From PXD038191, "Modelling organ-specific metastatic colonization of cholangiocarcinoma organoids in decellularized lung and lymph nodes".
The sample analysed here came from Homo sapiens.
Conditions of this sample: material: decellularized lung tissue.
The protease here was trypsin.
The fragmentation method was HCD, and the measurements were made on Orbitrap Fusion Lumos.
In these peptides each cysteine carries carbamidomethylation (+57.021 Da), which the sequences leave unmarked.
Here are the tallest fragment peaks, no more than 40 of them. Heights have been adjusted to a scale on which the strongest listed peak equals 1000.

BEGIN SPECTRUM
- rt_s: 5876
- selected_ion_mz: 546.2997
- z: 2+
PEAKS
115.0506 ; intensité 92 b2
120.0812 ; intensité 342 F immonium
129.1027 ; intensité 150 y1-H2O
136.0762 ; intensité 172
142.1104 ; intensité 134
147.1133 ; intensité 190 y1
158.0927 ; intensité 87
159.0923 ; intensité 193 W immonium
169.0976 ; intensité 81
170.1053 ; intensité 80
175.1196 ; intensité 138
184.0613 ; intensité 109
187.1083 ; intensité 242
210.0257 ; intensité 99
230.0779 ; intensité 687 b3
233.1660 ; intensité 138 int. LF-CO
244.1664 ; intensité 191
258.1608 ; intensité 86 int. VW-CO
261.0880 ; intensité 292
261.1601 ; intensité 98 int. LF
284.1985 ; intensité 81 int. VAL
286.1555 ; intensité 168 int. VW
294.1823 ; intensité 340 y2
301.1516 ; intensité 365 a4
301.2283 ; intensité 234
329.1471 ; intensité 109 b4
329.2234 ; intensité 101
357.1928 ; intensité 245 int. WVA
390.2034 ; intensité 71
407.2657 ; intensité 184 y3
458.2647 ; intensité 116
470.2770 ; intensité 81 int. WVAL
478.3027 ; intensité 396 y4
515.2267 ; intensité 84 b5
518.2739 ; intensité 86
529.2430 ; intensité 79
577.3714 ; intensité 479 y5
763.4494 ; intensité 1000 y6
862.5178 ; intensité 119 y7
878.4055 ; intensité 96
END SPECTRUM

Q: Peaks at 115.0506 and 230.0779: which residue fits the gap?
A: Spacing 115.0273 -> asparagine (N) with deamidation, residue mass 115.0269.

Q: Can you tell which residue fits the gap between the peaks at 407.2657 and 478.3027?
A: With a residue mass of 71.0371, alanine (A) matches the gap of 71.0370.

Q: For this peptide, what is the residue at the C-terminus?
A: Lysine, written K.

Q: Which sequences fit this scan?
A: {"GGN[Deamidated]VWVALFK": "near certain"}

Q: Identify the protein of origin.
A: Collagen alpha-1(VIII) chain (COL8A1, P27658), residues 671 to 680.